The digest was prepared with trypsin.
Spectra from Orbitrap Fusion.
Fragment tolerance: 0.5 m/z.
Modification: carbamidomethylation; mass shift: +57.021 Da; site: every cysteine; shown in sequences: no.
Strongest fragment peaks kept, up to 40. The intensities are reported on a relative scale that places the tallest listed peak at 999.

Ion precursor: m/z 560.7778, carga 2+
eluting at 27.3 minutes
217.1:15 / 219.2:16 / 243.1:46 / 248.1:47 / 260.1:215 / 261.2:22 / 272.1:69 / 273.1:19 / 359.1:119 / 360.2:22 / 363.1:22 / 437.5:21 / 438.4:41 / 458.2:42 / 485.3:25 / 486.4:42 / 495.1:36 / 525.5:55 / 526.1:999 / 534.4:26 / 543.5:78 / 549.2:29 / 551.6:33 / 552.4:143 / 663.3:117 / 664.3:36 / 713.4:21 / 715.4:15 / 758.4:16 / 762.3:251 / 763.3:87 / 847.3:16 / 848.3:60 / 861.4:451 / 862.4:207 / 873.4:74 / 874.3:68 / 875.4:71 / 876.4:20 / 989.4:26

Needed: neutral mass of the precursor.
Result 1119.541 Da; calc: (m/z − 1.00728) × 2.

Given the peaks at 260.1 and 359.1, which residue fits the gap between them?
Observed difference: 99.0. Matching residue: valine (V). Residue mass: 99.1.

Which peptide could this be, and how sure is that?
MQVVNWDTK
How sure: firm, 99%

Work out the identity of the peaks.
248.1 y(2); 363.1 y(3); 549.2 y(4); 663.3 y(5); 762.3 y(6); 861.4 y(7); 989.4 y(8); 260.1 b(2); 359.1 b(3); 458.2 b(4); 758.4 b(6); 873.4 b(7); 243.1 b(2)-NH3; 360.2 b(3) isotope; 664.3 y(5) isotope; 763.3 y(6) isotope; 862.4 y(7) isotope

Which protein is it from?
Amino acid ABC transporter substrate-binding protein (B2M23_01920, A0AAC9QRM3), residues 85 to 93 (shared; other genes: 2).

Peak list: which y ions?
y2, y3, y4, y5, y6, y7 and y8.